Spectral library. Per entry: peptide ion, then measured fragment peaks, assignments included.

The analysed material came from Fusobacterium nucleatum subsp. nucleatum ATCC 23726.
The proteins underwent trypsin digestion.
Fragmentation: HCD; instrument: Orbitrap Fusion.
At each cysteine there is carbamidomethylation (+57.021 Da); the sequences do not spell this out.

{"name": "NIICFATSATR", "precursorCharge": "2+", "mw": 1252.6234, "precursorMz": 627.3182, "peak_list": [[120.081, 220, "imm(F)"], [129.102, 174], [130.086, 83], [136.076, 199], [141.102, 58], [147.113, 90], [155.118, 107], [159.092, 79], [171.113, 56], [173.129, 89], [173.452, 70], [175.119, 162, "y1"], [183.113, 150], [199.181, 96], [200.140, 999, "a2"], [201.124, 88], [217.098, 54], [223.156, 332], [228.135, 416, "b2"], [231.098, 79], [241.082, 113], [251.151, 206], [262.152, 88], [274.122, 74, "IC internal"], [280.112, 56], [341.219, 78, "b3"], [346.225, 104], [434.237, 90, "y4"], [450.283, 62], [535.285, 126, "y5"], [563.368, 101], [606.322, 242, "y6"], [678.395, 130], [753.391, 399, "y7"], [791.431, 107], [864.474, 79], [865.477, 137], [913.422, 648, "y8"], [993.536, 57], [1026.505, 551, "y9"]]}
Conf.: almost certain

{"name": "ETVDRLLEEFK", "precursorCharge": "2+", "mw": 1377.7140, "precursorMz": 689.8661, "peak_list": [[120.081, 999, "imm(F)"], [129.102, 697, "y1-18"], [130.086, 486, "y1-17"], [136.076, 146], [143.118, 161], [147.113, 715, "y1"], [155.118, 100], [185.092, 93], [187.108, 179], [200.140, 408], [204.135, 138], [213.087, 147, "b2-18"], [217.137, 91], [231.098, 95, "b2"], [233.165, 107], [276.171, 105, "y2-18"], [286.140, 110], [294.182, 682, "y2"], [319.162, 99], [405.214, 191, "y3-18"], [552.268, 92, "y4"], [583.285, 103, "b5-18"], [601.296, 153, "b5"], [680.861, 197, "precursor-18^2+"], [696.370, 94, "b6-18"], [778.413, 352], [799.468, 88, "a7"], [809.454, 148, "b7-18"], [827.464, 192, "b7"], [928.511, 180, "a8"], [938.497, 236, "b8-18"], [945.526, 106], [956.506, 602, "b8"], [1039.544, 137], [1057.554, 418, "a9"], [1067.538, 287, "b9-18"], [1085.549, 846, "b9"], [1148.633, 94, "y9"], [1204.622, 234, "a10"], [1232.619, 152, "b10"]]}
Conf.: almost certain

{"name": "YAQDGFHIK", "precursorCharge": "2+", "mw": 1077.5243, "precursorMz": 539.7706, "peak_list": [[110.071, 309, "imm(H)"], [120.081, 123, "imm(F)"], [129.102, 386, "y1-18"], [130.086, 155, "y1-17"], [136.076, 999, "imm(Y)"], [143.118, 86], [147.113, 368, "y1"], [155.082, 60], [173.092, 129], [173.454, 152], [183.113, 60], [201.087, 66], [201.123, 73], [207.113, 401, "a2"], [217.137, 171], [223.156, 131, "HI-28 internal"], [234.145, 126], [235.108, 111, "b2"], [245.132, 156], [251.151, 136, "HI internal"], [260.197, 67, "y2"], [294.182, 313], [342.156, 106, "GFH internal"], [349.173, 66], [372.225, 94], [397.256, 144, "y3"], [413.715, 80, "y7-18^2+"], [414.207, 123, "y7-17^2+"], [457.184, 96, "DGFH internal"], [547.347, 107], [568.216, 135], [585.242, 62], [601.346, 140, "y5"], [656.279, 66], [716.374, 148, "y6"], [826.422, 59, "y7-18"], [827.408, 129, "y7-17"], [844.433, 72, "y7"], [901.428, 101], [915.469, 144, "y8"]]}
Conf.: almost certain

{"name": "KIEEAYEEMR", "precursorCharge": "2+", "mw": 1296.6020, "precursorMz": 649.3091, "peak_list": [[129.102, 846], [147.113, 85], [173.450, 65], [175.119, 127, "y1"], [197.129, 73], [197.165, 221], [214.192, 65, "a2"], [217.137, 278], [224.176, 72, "b2-18"], [242.150, 809], [242.187, 62, "b2"], [245.132, 103], [252.110, 130], [297.193, 169], [306.160, 266, "y2"], [315.203, 210], [339.142, 82], [345.196, 84], [373.191, 186], [383.168, 89], [410.179, 85], [412.220, 70], [429.247, 218], [435.203, 112, "y3"], [497.212, 402], [564.246, 68, "y4"], [566.306, 85], [610.296, 171], [653.338, 124], [724.376, 158], [727.310, 195, "y5"], [741.336, 115], [798.347, 358, "y6"], [811.408, 677], [924.492, 320], [927.390, 344, "y7"], [1038.421, 143, "y8-18"], [1055.532, 162], [1056.432, 999, "y8"], [1169.517, 467, "y9"]]}
Conf.: almost certain

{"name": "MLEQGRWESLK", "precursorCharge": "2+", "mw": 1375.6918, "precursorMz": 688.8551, "peak_list": [[120.081, 112], [129.102, 643, "y1-18"], [130.050, 104], [130.086, 327, "y1-17"], [136.076, 146], [147.077, 98], [147.113, 552, "y1"], [172.116, 207], [175.119, 292], [185.129, 111], [215.139, 124, "LE-28 internal"], [217.137, 999, "a2"], [230.150, 99], [243.134, 154, "LE internal"], [245.132, 260, "b2"], [260.197, 189, "y2"], [261.157, 94], [262.086, 108], [272.177, 104], [282.145, 96], [290.081, 148], [300.171, 159], [305.161, 114], [347.230, 169, "y3"], [374.176, 97, "b3"], [389.241, 120], [566.793, 101, "y9^2+"], [660.342, 111], [715.356, 93, "b6"], [716.345, 111], [871.506, 214], [875.472, 171, "y7"], [935.505, 156], [986.486, 101], [1003.530, 198, "y8"], [1030.479, 161, "b8"], [1115.560, 97], [1117.515, 193, "b9"], [1132.576, 395, "y9"], [1202.602, 194]]}
Conf.: almost certain